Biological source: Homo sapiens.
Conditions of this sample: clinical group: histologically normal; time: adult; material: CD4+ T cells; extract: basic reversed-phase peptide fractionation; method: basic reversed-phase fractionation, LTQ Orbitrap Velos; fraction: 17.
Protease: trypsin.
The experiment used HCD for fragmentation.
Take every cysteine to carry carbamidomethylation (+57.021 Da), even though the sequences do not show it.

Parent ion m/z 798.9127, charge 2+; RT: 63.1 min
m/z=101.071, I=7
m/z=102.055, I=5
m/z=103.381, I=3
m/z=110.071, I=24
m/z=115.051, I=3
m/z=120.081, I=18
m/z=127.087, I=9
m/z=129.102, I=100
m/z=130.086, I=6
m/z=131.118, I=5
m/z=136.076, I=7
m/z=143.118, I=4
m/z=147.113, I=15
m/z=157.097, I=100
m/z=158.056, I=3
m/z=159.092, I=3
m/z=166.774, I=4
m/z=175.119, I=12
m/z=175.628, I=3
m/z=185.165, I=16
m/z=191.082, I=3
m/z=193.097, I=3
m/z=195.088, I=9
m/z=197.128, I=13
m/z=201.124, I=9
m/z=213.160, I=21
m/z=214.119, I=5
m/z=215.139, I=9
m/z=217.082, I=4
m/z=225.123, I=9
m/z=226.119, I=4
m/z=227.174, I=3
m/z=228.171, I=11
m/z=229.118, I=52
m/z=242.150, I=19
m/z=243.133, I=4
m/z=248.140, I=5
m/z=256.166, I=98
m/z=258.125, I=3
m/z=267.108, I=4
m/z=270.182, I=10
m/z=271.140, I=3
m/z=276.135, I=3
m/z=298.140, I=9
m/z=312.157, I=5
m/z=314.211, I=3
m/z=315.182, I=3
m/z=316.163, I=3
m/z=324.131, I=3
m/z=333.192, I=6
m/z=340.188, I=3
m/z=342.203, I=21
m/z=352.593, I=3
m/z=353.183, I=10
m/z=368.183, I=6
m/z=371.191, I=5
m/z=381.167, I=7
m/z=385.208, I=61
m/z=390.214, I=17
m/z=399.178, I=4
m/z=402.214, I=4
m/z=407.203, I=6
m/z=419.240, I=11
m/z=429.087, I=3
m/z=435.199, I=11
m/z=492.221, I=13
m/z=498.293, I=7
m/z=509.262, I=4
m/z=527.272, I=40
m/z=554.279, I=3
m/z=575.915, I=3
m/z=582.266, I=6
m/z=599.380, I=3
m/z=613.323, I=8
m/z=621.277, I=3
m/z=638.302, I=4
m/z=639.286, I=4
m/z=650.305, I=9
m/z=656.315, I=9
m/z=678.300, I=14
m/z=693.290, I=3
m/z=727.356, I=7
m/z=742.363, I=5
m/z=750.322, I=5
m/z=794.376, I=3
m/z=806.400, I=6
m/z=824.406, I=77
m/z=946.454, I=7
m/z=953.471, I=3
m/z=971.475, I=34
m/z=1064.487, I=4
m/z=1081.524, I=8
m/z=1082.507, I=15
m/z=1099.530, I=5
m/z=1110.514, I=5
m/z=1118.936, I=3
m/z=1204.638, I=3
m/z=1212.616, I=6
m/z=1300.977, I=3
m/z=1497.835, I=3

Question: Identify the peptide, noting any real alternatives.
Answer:
* (carb)-LVEIQFPAEHGWK (99%)

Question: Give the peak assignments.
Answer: imm Q 101.071; imm E 102.055; imm H 110.071; imm F 120.081; a1 129.102; y1-17 130.086; y1 147.113; b1 157.097; imm W 159.092; int HG 195.088; int VE-28 201.124; int EI-28 215.139; int EI-18 225.123; a2 228.171; int VE 229.118; int IQ 242.150; int EI 243.133; int QF-28 248.140; b2 256.166; int EH 267.108; int QF 276.135; int PAE 298.140; y2-18 315.182; y2-17 316.163; int EHG 324.131; y2 333.192; int VEI 342.203; int EIQ-18 353.183; int EIQ 371.191; int HGW 381.167; b3 385.208; y3 390.214; int PAEH 435.199; int PAEHG 492.221; b4 498.293; y4-18 509.262; y4 527.272; y5-18 638.302; y5-17 639.286; y5 656.315; int PAEHGW 678.300; y6 727.356; y7-18 806.400; y7 824.406; y8-18 953.471; y8 971.475; y9-18 1081.524; y9-17 1082.507; y9 1099.530; y10 1212.616

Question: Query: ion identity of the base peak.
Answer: Peak at m/z 129.102, assigned a1: the first residue (L), charge 1+, minus CO.

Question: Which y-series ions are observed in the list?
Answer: y1, y2, y3, y4, y5, y6, y7, y8, y9 and y10.